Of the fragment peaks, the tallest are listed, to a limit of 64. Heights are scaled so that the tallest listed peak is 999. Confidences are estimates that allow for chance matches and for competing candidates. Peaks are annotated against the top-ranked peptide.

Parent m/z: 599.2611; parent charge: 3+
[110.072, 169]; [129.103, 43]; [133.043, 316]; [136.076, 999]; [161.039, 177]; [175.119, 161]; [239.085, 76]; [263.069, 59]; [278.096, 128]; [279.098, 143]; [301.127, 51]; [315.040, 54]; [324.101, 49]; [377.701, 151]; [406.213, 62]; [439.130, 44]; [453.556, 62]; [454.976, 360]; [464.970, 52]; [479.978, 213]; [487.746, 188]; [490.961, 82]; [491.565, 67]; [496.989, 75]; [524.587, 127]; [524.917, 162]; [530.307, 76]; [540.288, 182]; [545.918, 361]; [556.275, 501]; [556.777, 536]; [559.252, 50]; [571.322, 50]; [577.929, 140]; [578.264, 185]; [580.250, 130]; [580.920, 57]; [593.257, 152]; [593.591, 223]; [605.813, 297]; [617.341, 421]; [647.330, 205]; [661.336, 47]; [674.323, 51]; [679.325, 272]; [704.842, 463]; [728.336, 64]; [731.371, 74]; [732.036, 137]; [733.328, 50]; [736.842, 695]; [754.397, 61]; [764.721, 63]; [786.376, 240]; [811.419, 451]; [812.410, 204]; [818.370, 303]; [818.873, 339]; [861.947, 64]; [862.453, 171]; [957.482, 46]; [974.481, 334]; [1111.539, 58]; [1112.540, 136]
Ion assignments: y1 (175.119), y4 (530.307), y5 (617.341), y6 (754.397), y6^2 (377.701), y7 (811.419), y7^2 (406.213), y8 (974.481), y8^2 (487.746), y9 (1111.539), y9^2 (556.275), y10^2 (605.813), y11^2 (679.325), y12^2 (736.842), y12^3 (491.565), y13^2 (818.370), y13^3 (545.918), b2 (324.101), b3 (439.130), y11-CH4SO^2 (647.330), y12-CH4SO^2 (704.842), y13-CH4SO^2 (786.376), a1 (133.043), parent-CH4SO^3 (577.929), parent-H2O^3 (593.257), parent-NH3^3 (593.591), int DM(ox) (263.069), int YD (279.098), H immonium (110.072), Y immonium (136.076), y9^2 iso1 (556.777), parent-CH4SO^3 iso1 (578.264), y13^2 iso1 (818.873)
Peptide: C(cam)YDM(ox)VHYGHSNQLR
Estimated confidence: 99%
Monoisotopic mass: 1794.7566 Da; Intensity explained: 73%; Measured neutral mass: 1794.761 Da; Stretches of unproven order: N11-L13

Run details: The sample was sourced from Homo sapiens. Precursors were fragmented using HCD.